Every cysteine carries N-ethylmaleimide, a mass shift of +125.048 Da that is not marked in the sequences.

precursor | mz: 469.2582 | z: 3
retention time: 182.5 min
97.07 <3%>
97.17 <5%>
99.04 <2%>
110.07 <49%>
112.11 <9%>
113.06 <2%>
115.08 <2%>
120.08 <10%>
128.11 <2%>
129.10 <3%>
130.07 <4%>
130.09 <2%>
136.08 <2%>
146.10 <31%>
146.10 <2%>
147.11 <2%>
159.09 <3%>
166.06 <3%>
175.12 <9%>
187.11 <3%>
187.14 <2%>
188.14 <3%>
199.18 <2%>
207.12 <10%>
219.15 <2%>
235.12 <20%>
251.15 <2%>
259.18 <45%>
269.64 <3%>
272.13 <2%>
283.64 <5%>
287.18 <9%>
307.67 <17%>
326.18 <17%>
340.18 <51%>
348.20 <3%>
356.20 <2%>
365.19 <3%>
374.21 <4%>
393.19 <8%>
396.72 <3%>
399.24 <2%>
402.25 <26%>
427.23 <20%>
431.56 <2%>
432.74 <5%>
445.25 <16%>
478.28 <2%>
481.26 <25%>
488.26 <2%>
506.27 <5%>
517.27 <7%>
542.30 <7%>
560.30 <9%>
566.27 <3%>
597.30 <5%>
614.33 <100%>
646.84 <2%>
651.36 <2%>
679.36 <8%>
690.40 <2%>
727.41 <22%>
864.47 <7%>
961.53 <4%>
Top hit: MSLLGKPLNYNR
Probability: 70%
Other possibilities: none
Peak annotations: 136.08 immonium Y | 175.12 y1 | 272.13 y2-NH3 | 283.64 y4 2+ | 340.18 y5 2+ | 427.23 b4-H2O | 445.25 b4 | 481.26 y8 2+ | 566.27 y4 | 679.36 y5 | 727.41 b7 | 961.53 y8

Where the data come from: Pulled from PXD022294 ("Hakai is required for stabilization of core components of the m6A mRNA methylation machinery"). Source organism: Drosophila melanogaster. Recorded for this sample: strain: S2R+; material: cells; genotype: control knockdown (lacZ dsRNA). Protein cleavage by trypsin. Tandem mass spectra were obtained on Q Exactive Plus by means of HCD fragmentation.